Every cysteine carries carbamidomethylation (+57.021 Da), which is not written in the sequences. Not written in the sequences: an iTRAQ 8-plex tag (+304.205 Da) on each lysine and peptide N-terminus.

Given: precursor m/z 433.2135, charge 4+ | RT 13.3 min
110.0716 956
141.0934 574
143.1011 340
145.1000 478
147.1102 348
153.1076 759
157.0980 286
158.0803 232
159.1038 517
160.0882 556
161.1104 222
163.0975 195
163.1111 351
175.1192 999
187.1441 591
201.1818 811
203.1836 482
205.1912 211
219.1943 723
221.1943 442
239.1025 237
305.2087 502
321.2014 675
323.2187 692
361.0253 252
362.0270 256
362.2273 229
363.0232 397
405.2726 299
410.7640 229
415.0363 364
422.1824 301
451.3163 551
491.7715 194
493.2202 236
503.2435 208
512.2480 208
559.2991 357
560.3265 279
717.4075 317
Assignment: QHHGDSGLTASCR
Confidence in the match: 90%
Modifications: only the fixed ones
Mass error: -1.1 ppm
Cleavages seen: 4 of 12
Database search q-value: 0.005
Protein: Probable oligoribonuclease (C7M84_020410, A0A3R7SHS1)
Protein positions: 99-111
Order taken from the database: Q1-G7, L8-T9, S11-C12
Fragment ions:
175.1192	y1
422.1824	y3
493.2202	y4
512.2480	b7^2
503.2435	b7-H2O^2
405.2726	a1
110.0716	immonium H

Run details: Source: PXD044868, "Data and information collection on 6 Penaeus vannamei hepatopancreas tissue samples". The sample was taken from Penaeus vannamei. Sample conditions: material: hepatopancreas; treatment: white spot syndrome virus infection; time: 12 h post infection. Enzyme: trypsin. The mass spectrometer was Q Exactive HF.